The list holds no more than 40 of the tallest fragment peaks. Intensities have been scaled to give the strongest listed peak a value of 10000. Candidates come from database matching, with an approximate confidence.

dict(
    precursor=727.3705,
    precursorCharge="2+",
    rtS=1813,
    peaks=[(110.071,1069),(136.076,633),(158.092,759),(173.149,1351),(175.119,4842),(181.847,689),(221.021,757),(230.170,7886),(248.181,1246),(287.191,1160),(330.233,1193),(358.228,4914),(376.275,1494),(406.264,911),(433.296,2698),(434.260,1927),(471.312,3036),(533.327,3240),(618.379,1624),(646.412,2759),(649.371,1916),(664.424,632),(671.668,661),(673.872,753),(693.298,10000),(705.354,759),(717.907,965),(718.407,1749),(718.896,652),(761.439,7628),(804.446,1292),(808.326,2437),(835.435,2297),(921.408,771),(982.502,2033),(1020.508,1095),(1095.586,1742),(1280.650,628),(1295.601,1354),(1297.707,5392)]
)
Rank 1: [TMT6plex]-GFVLN[Deamidated]C[Carbamidomethyl]TQER (confidence 99%)
Chemical formula: C59[13C]4H101N16[15N]O20S
Monoisotopic mass: 1452.7234 Da
Error: +2.1 ppm
Cleavages seen: 6 of 9
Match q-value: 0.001
Protein match: Acetylornithine aminotransferase (argD, A0A6P1ZEB4)
Location: 361-370
Ions assigned:
175.12: y(1)
693.30: y(5)
808.33: y(6)
921.41: y(7)
287.19: b(1)
434.26: b(2)
533.33: b(3)
646.41: b(4)
761.44: b(5)
158.09: y(1)-17
406.26: a(2)
230.17: intact tag

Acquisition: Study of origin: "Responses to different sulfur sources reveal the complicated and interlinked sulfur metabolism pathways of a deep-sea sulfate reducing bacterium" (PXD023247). The sample is from Oceanidesulfovibrio marinus. Sample details: run type: fraction series; strain: CS1; material: cells. The sample was digested using trypsin. Data were collected with HCD fragmentation on Q Exactive Plus.